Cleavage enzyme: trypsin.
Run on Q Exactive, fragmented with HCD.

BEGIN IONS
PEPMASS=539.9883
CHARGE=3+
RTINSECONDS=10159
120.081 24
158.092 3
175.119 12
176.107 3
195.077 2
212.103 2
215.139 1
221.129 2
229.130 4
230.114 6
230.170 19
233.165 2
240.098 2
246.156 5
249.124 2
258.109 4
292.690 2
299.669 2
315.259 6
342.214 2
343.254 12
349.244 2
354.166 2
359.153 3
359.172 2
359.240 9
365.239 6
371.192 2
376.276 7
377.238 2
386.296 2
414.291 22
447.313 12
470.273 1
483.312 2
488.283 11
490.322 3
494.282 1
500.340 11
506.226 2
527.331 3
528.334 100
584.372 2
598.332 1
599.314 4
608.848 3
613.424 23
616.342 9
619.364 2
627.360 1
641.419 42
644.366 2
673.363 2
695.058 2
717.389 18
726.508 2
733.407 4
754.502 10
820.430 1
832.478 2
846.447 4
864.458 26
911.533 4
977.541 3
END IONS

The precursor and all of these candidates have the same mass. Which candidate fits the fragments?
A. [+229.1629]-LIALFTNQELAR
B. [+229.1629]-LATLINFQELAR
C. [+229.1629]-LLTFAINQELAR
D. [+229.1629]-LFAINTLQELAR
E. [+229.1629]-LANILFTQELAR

It's E: [+229.1629]-LANILFTQELAR.

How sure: very high
Peaks accounted for: 528.334 b3, 641.419 b4, 864.458 y7, 120.081 F immonium, 613.424 a4, 414.291 b2, 230.170 cleaved tag, 717.389 y6, 343.254 b1, 175.119 y1, 500.340 a3, 488.283 y4, 754.502 b5, 616.342 y5, 359.240 y3, 230.114 internal TQ, 315.259 a1, 246.156 y2, 229.130 y2-NH3, 846.447 y7-H2O, 258.109 internal QE, 599.314 y5-NH3, 158.092 y1-NH3, 977.541 y8, 342.214 y3-NH3, 506.226 internal FTQE, 386.296 a2, 240.098 internal QE-H2O, 249.124 internal FT, 371.192 internal QEL, 221.129 internal FT-CO, 726.508 a5, 212.103 internal TQ-H2O, 299.669 y5-H2O++, 598.332 y5-H2O, 470.273 y4-H2O